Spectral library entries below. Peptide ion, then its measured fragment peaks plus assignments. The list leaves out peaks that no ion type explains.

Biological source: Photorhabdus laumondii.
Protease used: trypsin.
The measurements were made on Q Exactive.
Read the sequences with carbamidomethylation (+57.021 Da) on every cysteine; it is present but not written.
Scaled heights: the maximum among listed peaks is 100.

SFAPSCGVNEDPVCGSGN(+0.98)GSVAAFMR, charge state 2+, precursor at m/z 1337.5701
185.09(2) internal PS
207.11(7) a2
235.11(13) b2
289.13(2) y2-NH3
317.13(6) internal CGV
327.11(6) internal PSC-H2O
345.12(7) internal PSC
402.14(7) internal PSCG
403.20(2) b4
453.23(16) y3
501.21(18) internal PSCGV
524.27(17) y4
595.30(21) y5
615.25(8) internal PSCGVN
632.25(3) b6-H2O
650.26(3) b6
689.27(2) b7-H2O
694.37(6) y6
707.28(3) b7
755.84(2) y15 2+
756.34(2) y15 2+ iso1
778.36(4) a8
781.40(7) y7
788.34(6) b8-H2O
806.35(12) b8
838.42(58) y8
920.40(3) b9
935.44(3) y9-H2O
953.45(14) y9
1010.47(19) y10
1031.42(3) b10-H2O
1049.43(6) b10
1097.50(10) y11
1147.44(4) b11-NH3
1154.53(30) y12
1164.46(9) b11
1175.99(5) y23-H2O 2+
1176.49(9) y23-NH3 2+
1185.01(43) y23 2+
1211.52(2) y24-H2O 2+
1220.53(10) y24 2+
1314.56(39) y13
1413.62(4) y14
1492.67(5) y15-H2O
1510.68(100) y15
1625.71(25) y16
1736.74(2) y17-H2O
1754.75(11) y17
1851.76(3) y18-NH3
1868.79(30) y18
2024.90(11) y20
2184.92(3) y21
2271.95(3) y22
Confidence in the match: confident